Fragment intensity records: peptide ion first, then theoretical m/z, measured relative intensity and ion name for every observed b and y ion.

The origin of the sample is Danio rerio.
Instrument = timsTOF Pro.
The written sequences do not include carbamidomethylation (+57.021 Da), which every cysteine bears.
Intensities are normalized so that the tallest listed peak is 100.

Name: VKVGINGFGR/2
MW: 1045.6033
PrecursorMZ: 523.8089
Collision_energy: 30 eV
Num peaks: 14
228.17 2 b2
327.24 12 b3
379.21 2 y3
436.23 21 y4
497.34 13 b5
550.27 30 y5
611.39 9 b6
663.36 34 y6
668.41 2 b7
720.38 100 y7
815.48 7 b8
819.45 94 y8
872.50 7 b9
947.54 15 y9

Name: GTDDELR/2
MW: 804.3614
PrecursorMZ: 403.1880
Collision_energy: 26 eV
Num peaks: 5
288.20 14 y2
417.25 100 y3
532.27 99 y4
647.30 48 y5
748.35 70 y6

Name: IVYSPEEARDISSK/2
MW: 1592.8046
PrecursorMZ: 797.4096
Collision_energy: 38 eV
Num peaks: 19
213.16 70 b2
234.14 38 y2
321.18 38 y3
376.22 100 b3
434.26 26 y4
463.26 35 b4
549.29 26 y5
560.31 16 b5
689.35 6 b6
705.39 36 y6
776.43 27 y7
889.43 17 b8
905.47 15 y8
1034.51 26 y9
1045.53 12 b9
1131.56 8 y10
1160.56 28 b10
1218.60 25 y11
1381.66 13 y12

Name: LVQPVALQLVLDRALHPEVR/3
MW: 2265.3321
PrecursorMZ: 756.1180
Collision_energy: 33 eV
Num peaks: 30
175.12 2 y1
213.16 12 b2
274.19 18 y2
319.17 9 y5++
341.22 34 b3
403.23 2 y3
438.27 6 b4
489.29 19 y8++
500.28 13 y4
537.34 9 b5
546.80 7 y9++
603.34 13 y10++
608.38 5 b6
637.34 11 y5
652.88 16 y11++
709.42 24 y12++
721.46 7 b7
750.43 6 y6
758.96 10 b14++
773.45 12 y13++
821.46 5 y7
829.99 13 y14++
849.52 4 b8
865.51 31 y15++
915.04 9 y16++
962.60 4 b9
963.57 100 y17++
977.56 4 y8
1027.60 46 y18++
1077.13 10 y19++

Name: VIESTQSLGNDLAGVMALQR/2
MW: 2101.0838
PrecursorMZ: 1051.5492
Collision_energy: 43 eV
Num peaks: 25
303.18 40 y2
342.20 95 b3
416.26 100 y3
429.23 23 b4
487.30 68 y4
530.28 56 b5
618.34 94 y5
658.34 52 b6
717.41 20 y6
745.37 56 b7
774.43 81 y7
845.47 60 y8
858.46 24 b8
915.48 40 b9
958.55 45 y9
1029.52 41 b10
1073.58 10 y10
1144.55 12 b11
1187.62 20 y11
1244.64 31 y12
1357.73 12 y13
1444.76 32 y14
1484.76 9 b15
1572.82 26 y15
1686.84 11 b17

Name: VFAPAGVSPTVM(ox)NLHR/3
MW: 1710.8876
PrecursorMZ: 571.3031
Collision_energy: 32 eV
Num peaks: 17
247.14 71 b2
270.16 90 y4++
312.18 100 y2
318.18 79 b3
343.67 92 y5++
393.21 28 y6++
425.26 41 y3
492.26 74 y8++
535.77 52 y9++
539.30 15 y4
613.82 89 y11++
686.34 36 y5
697.86 61 y13++
785.41 25 y6
886.46 64 y7
983.51 18 y8
1070.54 57 y9

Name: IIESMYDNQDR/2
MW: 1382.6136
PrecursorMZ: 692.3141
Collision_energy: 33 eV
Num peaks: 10
356.22 48 b3
418.20 67 y3
532.25 78 y4
574.29 100 b5
647.27 69 y5
810.34 19 y6
941.38 20 y7
1028.41 17 y8
1157.45 41 y9
1270.54 22 y10

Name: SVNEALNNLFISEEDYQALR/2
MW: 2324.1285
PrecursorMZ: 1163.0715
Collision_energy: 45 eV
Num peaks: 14
288.20 43 y2
301.15 17 b3
430.19 94 b4
487.30 100 y4
501.23 65 b5
614.31 98 b6
650.36 80 y5
728.36 94 b7
765.39 17 y6
842.40 91 b8
955.48 72 b9
1023.47 78 y8
1110.51 22 y9
1215.64 37 b11

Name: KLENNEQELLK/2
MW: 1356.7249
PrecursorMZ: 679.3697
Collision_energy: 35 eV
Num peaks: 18
242.19 23 b2
260.20 50 y2
371.23 63 b3
373.28 73 y3
485.27 14 b4
502.32 100 y4
599.31 51 b5
630.38 13 y5
728.36 27 b6
759.42 43 y6
856.42 42 b7
873.47 47 y7
985.46 62 b8
987.51 37 y8
1098.54 23 b9
1116.55 79 y9
1211.63 43 b10
1229.64 28 y10

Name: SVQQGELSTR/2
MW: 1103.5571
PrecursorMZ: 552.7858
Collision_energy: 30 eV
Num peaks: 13
276.17 7 y2
315.17 8 b3
363.20 22 y3
443.22 3 b4
476.28 18 y4
500.25 10 b5
605.33 9 y5
629.29 5 b6
662.35 100 y6
742.37 2 b7
790.41 54 y7
829.41 3 b8
918.46 20 y8

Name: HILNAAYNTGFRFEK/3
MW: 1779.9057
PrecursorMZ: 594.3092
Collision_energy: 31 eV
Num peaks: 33
251.15 36 b2
275.16 30 b5++
276.16 8 y2
310.68 15 b6++
363.70 17 y5++
364.23 25 b3
392.21 26 y6++
423.22 32 y3
442.73 22 y7++
449.23 13 b8++
478.28 27 b4
499.76 14 y8++
549.31 100 b5
579.32 4 y4
581.29 18 y9++
616.81 9 y10++
620.35 13 b6
652.33 13 y11++
679.85 28 b12++
709.35 17 y12++
726.39 5 y5
753.39 16 b13++
765.89 30 y13++
783.41 13 y6
817.91 15 b14++
822.43 18 y14++
884.46 13 y7
897.46 3 b8
998.51 20 y8
1055.53 9 b10
1161.57 15 y9
1232.61 10 y10
1417.69 4 y12

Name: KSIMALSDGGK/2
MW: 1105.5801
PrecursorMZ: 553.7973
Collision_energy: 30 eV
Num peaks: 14
261.16 47 y3
329.22 8 b3
376.18 39 y4
460.26 37 b4
463.21 76 y5
531.30 15 b5
576.30 49 y6
644.38 9 b6
647.34 60 y7
778.38 57 y8
846.44 38 b8
891.46 100 y9
960.48 7 b10
978.49 40 y10

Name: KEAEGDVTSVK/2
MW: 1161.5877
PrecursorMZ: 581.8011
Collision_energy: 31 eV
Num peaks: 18
246.18 61 y2
258.14 54 b2
329.18 11 b3
333.21 65 y3
434.26 58 y4
458.22 69 b4
515.25 47 b5
533.33 59 y5
630.27 100 b6
648.36 26 y6
705.38 75 y7
729.34 79 b7
830.39 41 b8
834.42 52 y8
905.46 54 y9
917.42 56 b9
1016.49 46 b10
1034.50 63 y10